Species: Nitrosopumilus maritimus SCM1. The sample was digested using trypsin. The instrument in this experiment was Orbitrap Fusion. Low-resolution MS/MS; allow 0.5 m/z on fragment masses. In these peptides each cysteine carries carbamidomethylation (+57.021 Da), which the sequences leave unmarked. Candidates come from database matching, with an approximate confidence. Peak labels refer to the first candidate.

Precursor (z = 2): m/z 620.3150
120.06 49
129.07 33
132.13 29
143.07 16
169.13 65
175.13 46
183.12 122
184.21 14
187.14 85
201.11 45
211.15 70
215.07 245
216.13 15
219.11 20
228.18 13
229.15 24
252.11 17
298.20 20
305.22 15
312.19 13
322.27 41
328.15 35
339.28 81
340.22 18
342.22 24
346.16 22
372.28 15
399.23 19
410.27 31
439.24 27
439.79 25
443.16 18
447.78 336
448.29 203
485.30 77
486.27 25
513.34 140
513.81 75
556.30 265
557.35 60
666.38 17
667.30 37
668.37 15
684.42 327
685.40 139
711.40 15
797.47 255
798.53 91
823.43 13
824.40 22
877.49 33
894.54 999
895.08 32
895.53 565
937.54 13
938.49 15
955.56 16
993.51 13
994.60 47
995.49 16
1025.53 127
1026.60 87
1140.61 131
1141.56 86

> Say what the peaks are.
175.13 → y1 +R
322.27 → y2 +F
485.30 → y3 +Y
684.42 → y5 +QA
797.47 → y6 +L
894.54 → y7 +P
447.78 → y7++
1025.53 → y8 +M
513.34 → y8++
1140.61 → y9 +D
215.07 → b2 +VD
346.16 → b3 +M
877.49 → y7-NH3
328.15 → b3-H2O
187.14 → a2
556.30 → y4 or b5
120.06 → Imm-F
486.27 → y3 13C
685.40 → y5 13C
798.53 → y6 13C
1026.60 → y8 13C
1141.56 → y9 13C

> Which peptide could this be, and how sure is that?
VDMPLQAYFR (confidence 0.99)

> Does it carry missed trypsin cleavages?
None were missed.

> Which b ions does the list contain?
b2 and b3.